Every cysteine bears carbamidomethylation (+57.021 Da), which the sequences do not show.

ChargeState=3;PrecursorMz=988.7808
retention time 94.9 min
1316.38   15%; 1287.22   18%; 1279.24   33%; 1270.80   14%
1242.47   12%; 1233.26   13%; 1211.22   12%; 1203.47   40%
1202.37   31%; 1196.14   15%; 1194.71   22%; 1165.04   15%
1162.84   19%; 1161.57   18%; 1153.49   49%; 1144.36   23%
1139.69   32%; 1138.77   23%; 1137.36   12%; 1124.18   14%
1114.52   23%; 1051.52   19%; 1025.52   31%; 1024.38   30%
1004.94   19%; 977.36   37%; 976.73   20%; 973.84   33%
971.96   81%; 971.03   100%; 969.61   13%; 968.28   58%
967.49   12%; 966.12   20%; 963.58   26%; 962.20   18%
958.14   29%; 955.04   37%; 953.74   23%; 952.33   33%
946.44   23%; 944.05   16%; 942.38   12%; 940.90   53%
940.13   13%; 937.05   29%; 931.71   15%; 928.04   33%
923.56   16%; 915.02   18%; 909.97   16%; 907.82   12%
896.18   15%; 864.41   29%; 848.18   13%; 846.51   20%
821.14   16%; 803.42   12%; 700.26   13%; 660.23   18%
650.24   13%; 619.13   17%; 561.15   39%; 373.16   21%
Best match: TGTM(+15.99)LVNLQYDCIDNWCGFVSTPTR
Assignment confidence: 0.90
Other possibilities: -
Elemental formula: C127H194N34O42S3; Monoisotopic mass: 2963.3252 Da; Matched intensity: 25%; Cleavages seen: 9 of 24; Precursor neutral mass: 2963.321 Da; Residues whose order the peaks leave open: T1-M4, L5-V6, N7-Y10, D11-D14, N15-W16, G18-F19, S21-T22, P23-R25
Assignments: 971.03 b16^2, 561.15 y5, 1279.24 y21^2, 1202.37 b20^2, 1024.38 y9, 864.41 y8, 946.44 a9, 373.16 y3, 846.51 b8 or y8-H2O, 660.23 y6, 619.13 b6, 821.14 b14^2, 1137.36 b10

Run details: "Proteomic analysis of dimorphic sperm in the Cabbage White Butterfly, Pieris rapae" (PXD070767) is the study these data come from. The sample is from Pieris rapae rapae. Sample details: health: wild-caught adult male. Proteolysis was carried out with trypsin. Measured on Orbitrap Fusion Lumos (CID). Expect fragment mass errors of up to 0.5 m/z.